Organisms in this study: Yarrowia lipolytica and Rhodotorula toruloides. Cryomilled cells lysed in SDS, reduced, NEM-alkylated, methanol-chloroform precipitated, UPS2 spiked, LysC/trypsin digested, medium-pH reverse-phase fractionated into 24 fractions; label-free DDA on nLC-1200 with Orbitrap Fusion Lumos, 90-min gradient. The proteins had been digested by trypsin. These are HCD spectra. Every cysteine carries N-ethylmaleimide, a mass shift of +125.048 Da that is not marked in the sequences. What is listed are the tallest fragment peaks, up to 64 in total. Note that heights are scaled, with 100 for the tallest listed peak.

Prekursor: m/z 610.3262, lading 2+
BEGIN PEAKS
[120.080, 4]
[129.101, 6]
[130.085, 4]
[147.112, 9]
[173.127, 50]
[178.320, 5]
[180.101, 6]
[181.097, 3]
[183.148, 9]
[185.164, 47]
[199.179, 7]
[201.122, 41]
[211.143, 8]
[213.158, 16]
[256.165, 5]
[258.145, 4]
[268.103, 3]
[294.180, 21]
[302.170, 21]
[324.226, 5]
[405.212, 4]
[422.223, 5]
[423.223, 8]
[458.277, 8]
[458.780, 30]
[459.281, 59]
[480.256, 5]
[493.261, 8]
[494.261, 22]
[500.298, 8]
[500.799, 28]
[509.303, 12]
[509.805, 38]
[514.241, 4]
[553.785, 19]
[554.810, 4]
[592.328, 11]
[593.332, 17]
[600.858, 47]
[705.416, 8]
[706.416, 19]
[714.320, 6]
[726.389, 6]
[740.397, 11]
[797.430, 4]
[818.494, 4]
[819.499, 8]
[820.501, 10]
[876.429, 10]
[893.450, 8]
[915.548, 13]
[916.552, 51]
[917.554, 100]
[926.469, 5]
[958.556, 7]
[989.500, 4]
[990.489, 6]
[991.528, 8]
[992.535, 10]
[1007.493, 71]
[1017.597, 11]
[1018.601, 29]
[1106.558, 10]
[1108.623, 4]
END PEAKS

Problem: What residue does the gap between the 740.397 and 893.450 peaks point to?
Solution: The gap is 153.053, which matches histidine (H) with oxidation, residue mass 153.054.

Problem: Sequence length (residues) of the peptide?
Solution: Number of residues: 10.

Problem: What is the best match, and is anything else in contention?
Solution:
1. LVNH(+15.99)FVAEFK [probable]

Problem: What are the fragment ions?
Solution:
* 120.08 = imm F
* 129.10 = y1-H2O
* 130.09 = y1-NH3
* 147.11 = y1
* 185.16 = a2
* 213.16 = b2
* 294.18 = y2
* 405.21 = y3-H2O
* 423.22 = y3
* 480.26 = b4
* 494.26 = y4
* 514.24 = int. VNH(+15.99)F
* 553.79 = y9 2+
* 593.33 = y5
* 726.39 = b6
* 740.40 = y6
* 797.43 = b7
* 876.43 = y7-NH3
* 893.45 = y7
* 926.47 = b8
* 1007.49 = y8
* 1106.56 = y9

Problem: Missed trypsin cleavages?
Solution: Missed sites: 0.

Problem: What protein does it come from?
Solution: Heat shock protein 70 family (AAT19DRAFT_9983, A0A2T0A1H5, Rhodotorula toruloides), residues 236 to 245; the same sequence is also encoded elsewhere (other genes: 3).